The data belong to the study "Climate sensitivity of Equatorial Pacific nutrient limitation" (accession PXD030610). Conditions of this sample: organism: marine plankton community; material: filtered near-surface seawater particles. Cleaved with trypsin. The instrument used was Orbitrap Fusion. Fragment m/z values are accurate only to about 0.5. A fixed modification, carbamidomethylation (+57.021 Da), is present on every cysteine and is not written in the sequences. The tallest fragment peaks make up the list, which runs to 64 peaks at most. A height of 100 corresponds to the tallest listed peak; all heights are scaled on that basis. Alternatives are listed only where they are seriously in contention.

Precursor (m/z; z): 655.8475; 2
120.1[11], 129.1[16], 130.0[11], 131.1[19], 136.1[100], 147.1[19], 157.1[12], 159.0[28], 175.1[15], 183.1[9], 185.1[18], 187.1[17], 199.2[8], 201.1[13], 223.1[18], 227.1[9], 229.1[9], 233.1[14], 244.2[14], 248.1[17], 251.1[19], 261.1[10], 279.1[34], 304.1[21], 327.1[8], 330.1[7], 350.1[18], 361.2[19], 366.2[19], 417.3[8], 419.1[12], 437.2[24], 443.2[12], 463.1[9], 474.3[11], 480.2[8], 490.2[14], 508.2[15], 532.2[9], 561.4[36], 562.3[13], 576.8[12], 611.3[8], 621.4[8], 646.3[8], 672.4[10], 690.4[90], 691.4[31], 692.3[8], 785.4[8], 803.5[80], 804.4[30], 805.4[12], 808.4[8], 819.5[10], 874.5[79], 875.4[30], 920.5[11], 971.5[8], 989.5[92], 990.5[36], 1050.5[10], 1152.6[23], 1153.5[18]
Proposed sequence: ASYDAIESLLTK (confidence 0.99)
Formula: C58H95N13O21 | Precursor error: +3.0 ppm | Explained intensity: 70% | Bonds covered: 10 of 11 | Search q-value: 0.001
Marked peaks: 136.1 = immonium Y, 989.5 = y9, 690.4 = y6, 803.5 = y7, 874.5 = y8, 561.4 = y5, 990.5 = y9 iso1, 691.4 = y6 iso1, 804.4 = y7 iso1, 875.4 = y8 iso1, 159.0 = b2, 437.2 = b4, 1152.6 = y10, 304.1 = b3-H2O, 147.1 = y1, 361.2 = y3, 131.1 = a2, 1153.5 = y10 iso1, 248.1 = y2, 129.1 = y1-H2O, 508.2 = b5, 490.2 = b5-H2O, 562.3 = y5 iso1, 419.1 = b4-H2O, 576.8 = y10(2+), 474.3 = y4, 672.4 = y6-H2O, 621.4 = b6, 785.4 = y7-H2O, 480.2 = a5, 611.3 = y11-H2O(2+), 971.5 = y9-H2O